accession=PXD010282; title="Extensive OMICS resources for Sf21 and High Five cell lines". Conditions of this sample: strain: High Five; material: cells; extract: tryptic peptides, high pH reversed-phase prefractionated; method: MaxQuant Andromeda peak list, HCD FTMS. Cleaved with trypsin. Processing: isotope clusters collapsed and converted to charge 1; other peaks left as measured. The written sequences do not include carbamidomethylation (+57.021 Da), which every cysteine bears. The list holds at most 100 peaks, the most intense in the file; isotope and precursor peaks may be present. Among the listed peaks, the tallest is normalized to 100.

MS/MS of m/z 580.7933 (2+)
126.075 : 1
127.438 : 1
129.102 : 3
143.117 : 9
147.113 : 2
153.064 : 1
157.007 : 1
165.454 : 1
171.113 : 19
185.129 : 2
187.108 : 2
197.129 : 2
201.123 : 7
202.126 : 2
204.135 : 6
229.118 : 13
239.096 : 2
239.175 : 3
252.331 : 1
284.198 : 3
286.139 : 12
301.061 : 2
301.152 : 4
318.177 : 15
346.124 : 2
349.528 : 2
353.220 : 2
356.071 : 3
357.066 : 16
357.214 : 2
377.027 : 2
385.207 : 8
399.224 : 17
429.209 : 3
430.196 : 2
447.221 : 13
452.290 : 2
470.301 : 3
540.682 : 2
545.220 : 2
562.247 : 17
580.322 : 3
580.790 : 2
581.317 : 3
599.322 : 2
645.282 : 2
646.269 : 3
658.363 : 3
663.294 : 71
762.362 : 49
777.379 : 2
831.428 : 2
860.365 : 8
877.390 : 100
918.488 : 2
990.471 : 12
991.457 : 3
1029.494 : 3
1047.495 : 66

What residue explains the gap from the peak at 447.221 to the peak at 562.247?
The gap is 115.026, which matches aspartate (D), residue mass 115.027.

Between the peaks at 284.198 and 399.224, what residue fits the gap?
A gap of 115.026 fits aspartate (D), residue mass 115.027.

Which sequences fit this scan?
LGLDVTDENGK
Confidence in the match: high
Alternative assignments: -

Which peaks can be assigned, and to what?
mz,ion
129.10,y1-H2O
143.12,a2
147.11,y1
171.11,b2
187.11,y2-NH3
201.12,int. VT
202.13,int. VT iso1
204.14,y2
229.12,int. LD
284.20,b3
286.14,int. GLD
301.15,y3-NH3
318.18,y3
346.12,int. TDE
385.21,int. GLDV
399.22,b4
429.21,y4-H2O
430.20,y4-NH3
447.22,y4
545.22,y5-NH3
562.25,y5
580.79,precursor++
645.28,y6-H2O
646.27,y6-NH3
663.29,y6
762.36,y7
860.37,y8-NH3
877.39,y8
990.47,y9
1029.49,y10-H2O
1047.50,y10

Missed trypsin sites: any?
No missed sites.

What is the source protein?
Sidoreflexin (LOC118276133, A0A9R0DEJ1, Spodoptera frugiperda), residues 202 to 212; number of other genes with the same peptide: 2.

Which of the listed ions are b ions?
b2, b3 and b4.

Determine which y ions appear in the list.
y1, y2, y3, y4, y5, y6, y7, y8, y9 and y10.